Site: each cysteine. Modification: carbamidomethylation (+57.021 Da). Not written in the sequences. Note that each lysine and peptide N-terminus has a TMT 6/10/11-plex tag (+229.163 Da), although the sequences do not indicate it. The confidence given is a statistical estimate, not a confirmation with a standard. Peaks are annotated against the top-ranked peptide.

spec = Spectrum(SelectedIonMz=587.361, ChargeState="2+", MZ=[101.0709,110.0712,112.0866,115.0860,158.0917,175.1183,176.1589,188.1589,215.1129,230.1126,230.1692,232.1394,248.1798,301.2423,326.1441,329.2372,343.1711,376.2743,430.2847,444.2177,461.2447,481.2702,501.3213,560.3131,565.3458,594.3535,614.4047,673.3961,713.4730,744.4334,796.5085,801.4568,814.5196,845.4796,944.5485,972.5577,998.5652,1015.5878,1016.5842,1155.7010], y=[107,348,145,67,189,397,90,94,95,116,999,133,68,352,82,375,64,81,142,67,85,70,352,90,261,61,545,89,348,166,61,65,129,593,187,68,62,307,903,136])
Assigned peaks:
| m/z | ion |
|---|---|
| 175.1183 | y1 +R |
| 232.1394 | y2 +G |
| 461.2447 | y4 +TQ |
| 560.3131 | y5 +V |
| 673.3961 | y6 +I |
| 744.4334 | y7 +A |
| 845.4796 | y8 +T |
| 329.2372 | b1 +V |
| 430.2847 | b2 +T |
| 501.3213 | b3 +A |
| 614.4047 | b4 +I |
| 713.4730 | b5 +V |
| 814.5196 | b6 +T |
| 158.0917 | y1-NH3 |
| 215.1129 | y2-NH3 |
| 343.1711 | y3-NH3 |
| 444.2177 | y4-NH3 |
| 796.5085 | b6-H2O |
| 301.2423 | a1 |
| 230.1126 | int. TQ |
| 101.0709 | Imm-Q |
| 112.0866 | Imm-R-NH3 |
| 230.1692 | tag ion |
Candidates: {"VTAIVTQGR": "firm, 99%"}
Modifications: only the fixed ones
Elemental formula: C48[13C]4H93N14[15N]O15
Calculated mass: 1172.7080 Da
Share of listed intensity explained: 66%
Bond coverage: 8 of 8
Order not shown by the fragments: none

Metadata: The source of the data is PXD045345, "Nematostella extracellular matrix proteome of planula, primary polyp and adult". Sample origin: Nematostella vectensis. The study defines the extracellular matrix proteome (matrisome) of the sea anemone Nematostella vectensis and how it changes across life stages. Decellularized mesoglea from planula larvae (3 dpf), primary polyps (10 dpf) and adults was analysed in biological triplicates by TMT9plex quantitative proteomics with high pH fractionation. Experimental condition: material: decellularized mesoglea (extracellular matrix). Proteolysis was carried out with trypsin. Note that the instrument was Q Exactive.